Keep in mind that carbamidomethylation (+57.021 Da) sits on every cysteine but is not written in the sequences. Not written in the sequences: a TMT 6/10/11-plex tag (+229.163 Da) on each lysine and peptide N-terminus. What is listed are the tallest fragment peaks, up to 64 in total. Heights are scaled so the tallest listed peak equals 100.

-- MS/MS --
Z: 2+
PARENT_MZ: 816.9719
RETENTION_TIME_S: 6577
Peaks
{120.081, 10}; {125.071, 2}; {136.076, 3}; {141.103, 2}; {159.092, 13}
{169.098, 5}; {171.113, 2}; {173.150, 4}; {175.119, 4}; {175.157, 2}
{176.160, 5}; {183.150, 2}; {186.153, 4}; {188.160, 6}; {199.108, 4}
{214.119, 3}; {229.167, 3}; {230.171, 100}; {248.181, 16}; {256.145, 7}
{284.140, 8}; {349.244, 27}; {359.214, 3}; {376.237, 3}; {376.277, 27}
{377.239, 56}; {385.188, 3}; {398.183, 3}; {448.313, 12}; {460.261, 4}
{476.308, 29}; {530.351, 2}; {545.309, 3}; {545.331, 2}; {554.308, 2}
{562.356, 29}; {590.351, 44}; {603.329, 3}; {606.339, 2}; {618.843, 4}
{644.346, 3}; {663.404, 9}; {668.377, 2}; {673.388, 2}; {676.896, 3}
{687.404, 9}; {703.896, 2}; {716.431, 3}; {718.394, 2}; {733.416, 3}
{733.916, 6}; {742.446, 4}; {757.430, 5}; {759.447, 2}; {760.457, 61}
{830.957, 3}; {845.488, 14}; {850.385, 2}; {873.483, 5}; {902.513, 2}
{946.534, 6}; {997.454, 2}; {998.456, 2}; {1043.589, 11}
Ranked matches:
- FVNPWPTWK - 0.99
PTMs: only the fixed ones
Molecular formula: C76[13C]8H119N15[15N]2O16
Calculated mass: 1631.9230 Da
From protein: N-acyl-phosphatidylethanolamine-hydrolyzing phospholipase D (Napepld, Q8BH82)
Residues: 65-73
Organism: Mus musculus
Neutral mass: 1631.929 Da
Residues whose order the peaks leave open: none
Ion assignments: whole tag at 230.171 | y4 at 760.457 | b1 at 377.239 | b3 at 590.351 | b2 at 476.308 | y2 at 562.356 | a1 at 349.244 | y1 at 376.277 | a5 at 845.488 | immonium W at 159.092 | a2 at 448.313 | y6 at 1043.589 | immonium F at 120.081 | y3 at 663.404 | b4 at 687.404 | PW internal at 284.140 | PW-CO internal at 256.145 | y5 at 946.534 | b5 at 873.483 | y4-H2O at 742.446 | PT internal at 199.108 | VN internal at 214.119 | WPT internal at 385.188 | NPW internal at 398.183 | y2-NH3 at 545.331 | PT-CO internal at 171.113

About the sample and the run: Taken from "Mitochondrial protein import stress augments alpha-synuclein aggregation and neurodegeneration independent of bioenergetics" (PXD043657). The sample was prepared from Mus musculus. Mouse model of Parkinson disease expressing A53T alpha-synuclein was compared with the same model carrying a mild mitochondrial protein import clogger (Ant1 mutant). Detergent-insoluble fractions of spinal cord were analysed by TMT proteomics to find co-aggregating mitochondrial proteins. The sample: material: spinal cord, Triton X-100 insoluble fraction; extract: 0.5% Triton X-100 insoluble fraction. Cleaved with trypsin. The instrument in this experiment was Orbitrap Fusion Lumos.